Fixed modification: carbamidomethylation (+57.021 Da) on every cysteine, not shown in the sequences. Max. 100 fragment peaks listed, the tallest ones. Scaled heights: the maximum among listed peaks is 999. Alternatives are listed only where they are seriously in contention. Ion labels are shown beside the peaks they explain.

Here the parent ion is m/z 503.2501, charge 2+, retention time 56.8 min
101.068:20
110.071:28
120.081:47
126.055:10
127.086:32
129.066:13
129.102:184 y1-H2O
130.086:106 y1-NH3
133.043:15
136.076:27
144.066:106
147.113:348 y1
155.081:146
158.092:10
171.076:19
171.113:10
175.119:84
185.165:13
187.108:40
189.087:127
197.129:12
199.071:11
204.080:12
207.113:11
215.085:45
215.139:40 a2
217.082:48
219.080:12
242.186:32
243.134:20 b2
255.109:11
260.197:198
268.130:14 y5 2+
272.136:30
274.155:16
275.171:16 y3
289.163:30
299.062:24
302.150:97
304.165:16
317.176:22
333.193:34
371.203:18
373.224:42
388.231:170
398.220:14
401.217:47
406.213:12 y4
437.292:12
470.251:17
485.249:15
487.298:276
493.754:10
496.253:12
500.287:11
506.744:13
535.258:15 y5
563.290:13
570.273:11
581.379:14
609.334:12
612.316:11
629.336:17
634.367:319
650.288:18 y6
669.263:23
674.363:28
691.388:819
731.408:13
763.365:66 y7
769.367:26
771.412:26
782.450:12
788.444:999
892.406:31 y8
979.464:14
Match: IELDEMGAK
Assignment confidence: 90%
PTMs: none; Formula: C42H72N10O16S; Intensity explained: 16%; Backbone bonds with an ion: 7 of 8; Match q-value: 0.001; Observed mass: 1004.486 Da; Order not fixed by the main ion series: G7-A8
Likely interfering peptide: DTPGFVVNR/2 at m/z 502.76, with y1 175.119, b2 217.082, y2 289.163, y3 388.231, y4 487.298, y5 634.367, y6 691.388, y7 788.444

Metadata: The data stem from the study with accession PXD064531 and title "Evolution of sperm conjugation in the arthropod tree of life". Experimental condition: organism: Cuerna striata; material: spermatostyles (pooled from several males); extract: SDS-PAGE gel slice, in-gel tryptic digest; fraction: gel slice 3. The protease here was trypsin. Instrument for these spectra: Orbitrap Fusion Lumos.